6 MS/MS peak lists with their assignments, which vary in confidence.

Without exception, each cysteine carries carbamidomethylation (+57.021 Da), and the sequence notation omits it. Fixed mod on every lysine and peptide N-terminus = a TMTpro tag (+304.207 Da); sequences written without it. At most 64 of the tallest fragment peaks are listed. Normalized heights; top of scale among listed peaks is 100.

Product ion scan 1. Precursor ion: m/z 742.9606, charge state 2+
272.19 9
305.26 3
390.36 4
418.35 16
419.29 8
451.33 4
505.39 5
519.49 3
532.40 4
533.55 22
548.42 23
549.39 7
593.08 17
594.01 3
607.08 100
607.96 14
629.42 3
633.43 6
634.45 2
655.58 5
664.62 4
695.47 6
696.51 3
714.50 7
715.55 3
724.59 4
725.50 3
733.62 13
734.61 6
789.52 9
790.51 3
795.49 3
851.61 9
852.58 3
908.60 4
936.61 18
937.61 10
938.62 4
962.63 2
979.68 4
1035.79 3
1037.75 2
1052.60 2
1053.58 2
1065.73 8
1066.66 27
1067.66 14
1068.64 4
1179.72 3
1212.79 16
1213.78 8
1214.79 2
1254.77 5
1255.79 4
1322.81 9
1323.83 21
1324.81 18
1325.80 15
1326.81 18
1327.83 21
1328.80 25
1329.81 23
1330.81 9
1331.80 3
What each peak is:
y1 +K 451.33
y2 +P 548.42
y3 +F 695.47
y4 +R 851.61
y5 +Q 979.68
y6 +S 1066.66
b1 +L 418.35
b2 +S 505.39
b3 +Q 633.43
b4 +R 789.52
b5 +F 936.61
y5-NH3 962.63
a1 390.36
a5 908.60
p-H2O++ 733.62
y2 M+1 549.39
b3 M+1 634.45
y3 M+1 696.51
b4 M+1 790.51
y4 M+1 852.58
b5 M+1 937.61
y6 M+1 1067.66
Candidates, best first:
1. LSQRFPK with an M+1 precursor, probability 85%
2. something else, probability 15%

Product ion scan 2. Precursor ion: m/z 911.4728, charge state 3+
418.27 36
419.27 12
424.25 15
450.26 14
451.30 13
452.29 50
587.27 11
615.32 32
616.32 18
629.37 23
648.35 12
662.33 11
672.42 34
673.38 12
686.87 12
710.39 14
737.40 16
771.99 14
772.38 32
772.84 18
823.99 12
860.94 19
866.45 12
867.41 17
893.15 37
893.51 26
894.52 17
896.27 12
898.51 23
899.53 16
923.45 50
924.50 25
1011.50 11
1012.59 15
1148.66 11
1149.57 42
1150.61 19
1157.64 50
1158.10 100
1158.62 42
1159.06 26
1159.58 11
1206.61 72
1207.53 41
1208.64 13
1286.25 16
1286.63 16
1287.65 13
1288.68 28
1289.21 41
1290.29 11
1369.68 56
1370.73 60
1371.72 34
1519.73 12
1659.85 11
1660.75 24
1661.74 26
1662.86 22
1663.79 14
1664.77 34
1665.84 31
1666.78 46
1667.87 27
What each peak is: no assignments
Candidates, best first: unknown

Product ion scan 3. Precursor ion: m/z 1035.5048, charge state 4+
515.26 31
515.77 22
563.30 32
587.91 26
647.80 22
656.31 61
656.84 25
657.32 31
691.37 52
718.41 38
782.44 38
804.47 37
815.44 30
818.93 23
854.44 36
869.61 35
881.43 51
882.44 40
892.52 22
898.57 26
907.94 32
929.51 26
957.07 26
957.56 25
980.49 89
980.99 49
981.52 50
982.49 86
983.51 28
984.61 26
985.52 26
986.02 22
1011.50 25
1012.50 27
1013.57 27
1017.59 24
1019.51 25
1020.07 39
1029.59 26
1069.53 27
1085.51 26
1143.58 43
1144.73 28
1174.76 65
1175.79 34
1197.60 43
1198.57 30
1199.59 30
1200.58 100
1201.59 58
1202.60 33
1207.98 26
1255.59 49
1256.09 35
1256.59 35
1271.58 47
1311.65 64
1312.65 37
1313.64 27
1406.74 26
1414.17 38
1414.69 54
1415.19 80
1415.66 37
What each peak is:
y4 563.30
y5 +Q 691.37
y6 +L 804.47
y8 +PQ 1029.59
y9 +N 1143.58
y10 +G 1200.58
y11 +A 1271.58
y17++ 985.52
y25++ 1414.69
b4 782.44
b6 +SL 982.49
b7 +S 1069.53
b8 +Q 1197.60
b9 +N 1311.65
b12++ +PDL 818.93
b16++ 1019.51
b17++ +M 1085.51
b20++ +LNN 1255.59
y8-H2O 1011.50
y8-NH3 1012.50
b6 M+1 983.51
y9 M+1 1144.73
y10 M+1 1201.59
b9 M+1 1312.65
Candidates, best first:
1. SMMQSLSQNPDLAAQMMLNNPLFAGNPQLQEQMR with an M+1 precursor, probability 45%
2. SMMQSLSQNPDLAAQMMLNN[Deamidated]PLFAGNPQLQEQMR, probability 15%
3. SMMQSLSQNPDLAAQMMLNNPLFAGN[Deamidated]PQLQEQMR, probability 10%
4. SMMQSLSQNPDLAAQMMLN[Deamidated]NPLFAGNPQLQEQMR, probability 5%
5. something else, probability 25%

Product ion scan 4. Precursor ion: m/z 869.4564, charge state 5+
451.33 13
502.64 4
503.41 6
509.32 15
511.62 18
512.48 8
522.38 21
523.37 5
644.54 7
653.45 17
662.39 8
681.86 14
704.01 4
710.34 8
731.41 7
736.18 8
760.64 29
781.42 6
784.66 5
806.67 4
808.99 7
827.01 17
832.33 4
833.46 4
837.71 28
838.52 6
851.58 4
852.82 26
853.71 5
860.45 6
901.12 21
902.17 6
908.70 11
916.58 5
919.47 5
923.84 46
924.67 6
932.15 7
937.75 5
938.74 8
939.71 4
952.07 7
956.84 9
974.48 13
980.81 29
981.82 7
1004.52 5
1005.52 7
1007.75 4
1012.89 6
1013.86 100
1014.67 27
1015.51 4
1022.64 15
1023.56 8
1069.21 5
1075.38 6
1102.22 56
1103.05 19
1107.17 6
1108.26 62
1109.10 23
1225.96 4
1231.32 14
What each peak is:
y1 +K 451.33
y2 +A 522.38
y3 +M 653.45
y4 +G 710.34
y7 +PTN 1022.64
b6 916.58
b12++ 901.12
b23+++ 1013.86
b26+++ +PSV 1108.26
b30+++ 1231.32
y2 M+1 523.37
y7 M+1 1023.56
Candidates, best first:
1. RVSGPDPKPGSNCS[Phospho]PAQSVLSEVPSVPTNGMAK, probability 40%
2. RVSGPDPKPGSNCSPAQSVLSEVPS[Phospho]VPTNGMAK, probability 20%
3. RVSGPDPKPGSNCSPAQSVLS[Phospho]EVPSVPTNGMAK, probability 15%
4. RVSGPDPKPGSNCSPAQS[Phospho]VLSEVPSVPTNGMAK, probability 10%
5. something else, probability 15%
Localization is not certain.

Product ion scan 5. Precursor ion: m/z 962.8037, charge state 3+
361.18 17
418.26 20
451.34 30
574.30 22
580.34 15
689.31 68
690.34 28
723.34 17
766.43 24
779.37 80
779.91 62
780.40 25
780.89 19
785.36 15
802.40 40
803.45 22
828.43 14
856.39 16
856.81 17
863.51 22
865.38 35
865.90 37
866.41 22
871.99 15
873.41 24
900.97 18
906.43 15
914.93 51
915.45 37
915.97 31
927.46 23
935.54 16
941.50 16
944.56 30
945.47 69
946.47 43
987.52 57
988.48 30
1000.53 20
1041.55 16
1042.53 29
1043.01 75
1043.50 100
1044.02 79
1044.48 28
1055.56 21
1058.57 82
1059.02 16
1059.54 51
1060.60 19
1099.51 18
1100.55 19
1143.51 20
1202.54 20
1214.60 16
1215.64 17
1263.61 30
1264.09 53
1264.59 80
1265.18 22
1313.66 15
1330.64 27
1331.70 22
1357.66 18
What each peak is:
y3 +DAR 361.18
y5 +NV 574.30
y6 +D 689.31
y7 +L 802.40
y8 +A 873.41
y9 +N 987.52
y10 +A 1058.57
y12 +GV 1214.60
y15++ +NLD 779.37
b1 +I 418.26
b6 1055.56
b7 +F 1202.54
b8 +Q 1330.64
b12++ 865.90
b13++ +V 914.93
b16++ +ANA 1043.01
b17++ +L 1099.51
b20++ +DNV 1264.09
y7-NH3 785.36
y10-NH3 1041.55
b8-NH3 1313.66
b14-H2O++ 941.50
y8-NH3 or b12-H2O++ 856.39
y6 M+1 690.34
y7 M+1 803.45
y9 M+1 988.48
b8 M+1 1331.70
Candidates, best first:
1. IYD[Dehydrated]DDFFQNLDGVANALDNVDAR, probability 30%
2. IYDD[Dehydrated]DFFQNLDGVANALDNVDAR, probability 30%
3. IYDDD[Dehydrated]FFQNLDGVANALDNVDAR, probability 30%
Localization is not certain.

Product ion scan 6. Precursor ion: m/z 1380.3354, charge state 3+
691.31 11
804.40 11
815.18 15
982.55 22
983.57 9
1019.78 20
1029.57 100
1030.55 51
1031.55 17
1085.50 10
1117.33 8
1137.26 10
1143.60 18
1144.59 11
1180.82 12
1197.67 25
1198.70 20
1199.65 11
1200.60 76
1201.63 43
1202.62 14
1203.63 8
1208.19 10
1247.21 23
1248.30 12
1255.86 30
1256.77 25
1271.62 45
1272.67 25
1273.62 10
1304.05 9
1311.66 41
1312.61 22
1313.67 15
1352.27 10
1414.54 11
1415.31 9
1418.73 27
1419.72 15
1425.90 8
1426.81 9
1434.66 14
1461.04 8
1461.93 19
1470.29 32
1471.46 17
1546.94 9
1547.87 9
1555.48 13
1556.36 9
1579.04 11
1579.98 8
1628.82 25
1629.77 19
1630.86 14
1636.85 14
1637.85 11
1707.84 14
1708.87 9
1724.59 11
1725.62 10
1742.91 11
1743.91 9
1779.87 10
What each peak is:
y5 691.31
y6 +L 804.40
y8 +PQ 1029.57
y9 +N 1143.60
y10 +G 1200.60
y11 +A 1271.62
y12 +F 1418.73
y14 +PL 1628.82
y14++ 815.18
y15 +N 1742.91
y20++ 1180.82
y25++ 1414.54
b6 982.55
b8 +SQ 1197.67
b14 1779.87
b17++ +QMM 1085.50
b20++ +LNN 1255.86
b23++ +PLF 1434.66
b24++ +A 1470.29
b20-H2O++ 1247.21
b22-H2O++ 1352.27
b23-H2O++ 1425.90
b26-H2O++ 1546.94
b6 M+1 983.57
y8 M+1 1030.55
y9 M+1 1144.59
b8 M+1 1198.70
y10 M+1 1201.63
y11 M+1 1272.67
y12 M+1 1419.72
y14 M+1 1629.77
y15 M+1 1743.91
Candidates, best first:
1. SMMQSLSQN[Deamidated]PDLAAQMMLNNPLFAGNPQLQEQMR, probability 20%
2. SMMQSLSQ[Deamidated]NPDLAAQMMLNNPLFAGNPQLQEQMR, probability 15%
3. SMMQSLSQNPDLAAQMMLNNPLFAGNPQLQEQMR with an M+1 precursor, probability 10%
4. SMMQSLSQNPDLAAQ[Deamidated]MMLNNPLFAGNPQLQEQMR, probability 10%
5. something else, probability 45%

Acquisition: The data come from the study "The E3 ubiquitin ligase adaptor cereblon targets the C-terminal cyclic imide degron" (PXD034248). Sample from Homo sapiens. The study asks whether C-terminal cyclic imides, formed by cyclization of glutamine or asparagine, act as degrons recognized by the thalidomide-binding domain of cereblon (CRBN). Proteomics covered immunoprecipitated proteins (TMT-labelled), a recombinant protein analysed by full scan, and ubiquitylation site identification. The proteins had been digested by trypsin. Tandem mass spectra were obtained by CID. Low-resolution MS/MS; allow 0.5 m/z on fragment masses.